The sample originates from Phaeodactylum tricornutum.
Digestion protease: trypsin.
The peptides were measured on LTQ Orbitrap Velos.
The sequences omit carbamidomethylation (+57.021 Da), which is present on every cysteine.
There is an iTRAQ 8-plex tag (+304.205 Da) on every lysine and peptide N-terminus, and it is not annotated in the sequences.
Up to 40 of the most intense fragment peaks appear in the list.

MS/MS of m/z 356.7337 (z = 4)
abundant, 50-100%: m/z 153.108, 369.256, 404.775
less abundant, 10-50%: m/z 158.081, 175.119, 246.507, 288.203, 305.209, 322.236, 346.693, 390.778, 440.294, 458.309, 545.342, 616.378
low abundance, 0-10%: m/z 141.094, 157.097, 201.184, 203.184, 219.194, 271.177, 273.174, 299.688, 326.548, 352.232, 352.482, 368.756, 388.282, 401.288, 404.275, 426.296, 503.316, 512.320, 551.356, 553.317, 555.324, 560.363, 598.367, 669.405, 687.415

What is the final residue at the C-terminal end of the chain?
Arginine, i.e. R.

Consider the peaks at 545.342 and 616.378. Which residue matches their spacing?
Here the gap is 71.036, a match for alanine (A) with its residue mass of 71.037.

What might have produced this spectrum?
KAASGIIR
Estimated confidence: confident, 99%
Also possible: -

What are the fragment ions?
b1++ (369.26), b2++ (404.78), y5 (545.34), y4 (458.31), y2 (288.20), y6 (616.38), b3++ (440.29), y1 (175.12), y7-H2O (669.41), y7 (687.42), y3 (401.29), y6-H2O (598.37), precursor-H2O++++ (352.23), y2-NH3 (271.18), b5++ (512.32), b5-H2O++ (503.32), precursor-NH3++++ (352.48), y5++ (273.17), y6-H2O++ (299.69)

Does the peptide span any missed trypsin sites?
The count is 1, after K1.

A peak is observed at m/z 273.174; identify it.
m/z 273.174 corresponds to y5++, i.e. the last 5 residues (SGIIR), charge 2+.

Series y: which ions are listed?
y1, y2, y3, y4, y5, y6 and y7.